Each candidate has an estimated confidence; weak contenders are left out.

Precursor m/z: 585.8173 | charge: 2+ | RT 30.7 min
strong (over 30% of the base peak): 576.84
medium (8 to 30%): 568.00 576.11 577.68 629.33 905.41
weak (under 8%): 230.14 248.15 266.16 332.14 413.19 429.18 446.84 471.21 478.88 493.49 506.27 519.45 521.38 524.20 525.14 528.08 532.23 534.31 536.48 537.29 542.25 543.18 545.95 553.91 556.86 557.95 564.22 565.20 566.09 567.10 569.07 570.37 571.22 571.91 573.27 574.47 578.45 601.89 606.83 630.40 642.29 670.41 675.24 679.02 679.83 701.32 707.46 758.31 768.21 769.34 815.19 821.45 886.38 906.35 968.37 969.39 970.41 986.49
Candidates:
1) EK[+8.0142]FEPTVFR[+10.0083] (99%)
Chemical formula: C42[13C]12H81N7[15N]6O15
Theoretical neutral mass: 1169.6200 Da
Precursor error: +0.1 ppm
Matched intensity: 56%
Organism: Homo sapiens
Measured neutral mass: 1169.620 Da
Residues whose order the peaks leave open: P5-V7, F8-R9
Interpreted peaks: y2 at 332.14 | y5 at 629.33 | y6 at 758.31 | y7 at 905.41 | y8²⁺ at 521.38 | b4 at 542.25 | b2-H2O at 248.15 | b4-H2O at 524.20 | b8-H2O at 968.37 | b8-NH3 at 969.39 | parent-H2O²⁺ at 576.84 | y5 isotope at 630.40 | y7 isotope at 906.35 | b8-NH3 isotope at 970.41

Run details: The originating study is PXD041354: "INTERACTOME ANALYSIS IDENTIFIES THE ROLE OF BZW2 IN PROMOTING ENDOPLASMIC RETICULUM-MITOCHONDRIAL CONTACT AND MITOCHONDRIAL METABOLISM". The biological source of the sample is Homo sapiens. Anti-FLAG M2 pull-down from SILAC-labelled HEK293 lysates (heavy Lys8/Arg10), on-bead SDS elution, methanol/chloroform precipitation, trypsin digest, C18 desalting; nanoLC C18 reversed phase, Orbitrap Fusion positive mode, data-dependent CID ion-trap MS/MS. Experimental condition: strain: HEK293; material: cells; genotype: stable BZW2 expression; extract: anti-FLAG immunoprecipitation. Proteolysis: trypsin. Setup: Orbitrap Fusion, CID. Expect fragment mass errors of up to 0.5 m/z.